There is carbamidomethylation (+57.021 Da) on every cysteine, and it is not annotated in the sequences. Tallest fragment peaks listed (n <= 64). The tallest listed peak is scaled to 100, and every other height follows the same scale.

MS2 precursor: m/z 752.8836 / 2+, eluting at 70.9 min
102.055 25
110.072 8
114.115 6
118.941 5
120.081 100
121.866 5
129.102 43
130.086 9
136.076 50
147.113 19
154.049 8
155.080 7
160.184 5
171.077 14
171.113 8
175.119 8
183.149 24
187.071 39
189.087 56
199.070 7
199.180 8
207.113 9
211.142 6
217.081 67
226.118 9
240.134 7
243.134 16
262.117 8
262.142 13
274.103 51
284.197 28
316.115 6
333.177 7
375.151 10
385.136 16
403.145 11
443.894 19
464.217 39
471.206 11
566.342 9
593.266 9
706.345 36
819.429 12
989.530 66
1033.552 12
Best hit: SEGEIGLILEMADK
Reliability: firm, 99%
Could also be: none found
PTMs: none | Precursor mass error: +2.4 ppm | Matched intensity: 64% | Backbone bonds with an ion: 11 of 13 | Protein match: Uncharacterized protein (FUT82_04485, A0A0B7GW31) | Stretches of unproven order: S1-E2, G6-L7
Ions assigned:
- b2, 217.081
- y9, 989.530
- a2, 189.087
- b3, 274.103
- y1-H2O, 129.102
- y4, 464.217
- int. EG, 187.071
- y6, 706.345
- int. IGL, 284.197
- E immonium, 102.055
- y1, 147.113
- int. EI, 243.134
- b4-H2O, 385.136
- y2, 262.142
- y7, 819.429
- b4, 403.145
- a4, 375.151
- y1-NH3, 130.086
- y5, 593.266
- int. IG, 171.113
- b2-H2O, 199.070
- y3, 333.177
- int. EGE, 316.115

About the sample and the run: Experimental condition: material: cell pellet. The protease used was trypsin. The instrument was Q Exactive.